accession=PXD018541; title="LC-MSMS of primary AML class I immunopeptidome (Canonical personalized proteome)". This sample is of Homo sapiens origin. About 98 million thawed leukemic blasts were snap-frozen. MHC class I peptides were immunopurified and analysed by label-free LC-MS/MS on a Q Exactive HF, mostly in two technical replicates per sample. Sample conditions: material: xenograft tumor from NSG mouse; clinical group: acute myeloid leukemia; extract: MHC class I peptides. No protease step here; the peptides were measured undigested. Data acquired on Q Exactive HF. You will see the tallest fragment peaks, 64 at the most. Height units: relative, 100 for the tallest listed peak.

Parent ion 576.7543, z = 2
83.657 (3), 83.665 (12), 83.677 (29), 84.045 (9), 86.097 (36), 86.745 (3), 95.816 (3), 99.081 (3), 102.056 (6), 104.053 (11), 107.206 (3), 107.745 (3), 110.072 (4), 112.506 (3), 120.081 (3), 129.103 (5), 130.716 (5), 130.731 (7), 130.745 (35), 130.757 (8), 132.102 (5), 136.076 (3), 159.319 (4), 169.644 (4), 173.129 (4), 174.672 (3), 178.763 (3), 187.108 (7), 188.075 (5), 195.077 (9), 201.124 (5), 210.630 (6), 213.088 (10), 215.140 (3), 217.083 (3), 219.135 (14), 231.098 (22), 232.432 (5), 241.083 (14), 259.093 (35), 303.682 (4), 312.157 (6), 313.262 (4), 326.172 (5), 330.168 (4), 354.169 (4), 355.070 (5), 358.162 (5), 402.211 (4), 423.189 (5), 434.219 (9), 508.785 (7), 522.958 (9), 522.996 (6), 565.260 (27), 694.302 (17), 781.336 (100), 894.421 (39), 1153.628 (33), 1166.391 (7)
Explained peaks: 434.219 [y3], 565.260 [y4], 694.302 [y5], 781.336 [y6], 894.421 [y7], 259.093 [b2], 241.083 [b2-H2O], 354.169 [b3-H2O], 102.056 [a1], 231.098 [a2], 173.129 [int. IS-CO], 201.124 [int. IS], 217.083 [int. SE], 312.157 [int. EIS-H2O], 330.168 [int. EIS], 84.045 [imm(E-H2O)], 86.097 [imm(L/I)], 104.053 [imm(M)]
Match: EEISEMRQM (secure, 99%)
Mods: none; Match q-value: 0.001; Taxon: Homo sapiens; Precursor neutral mass: 1151.494 Da; Order taken from the database: R7-M9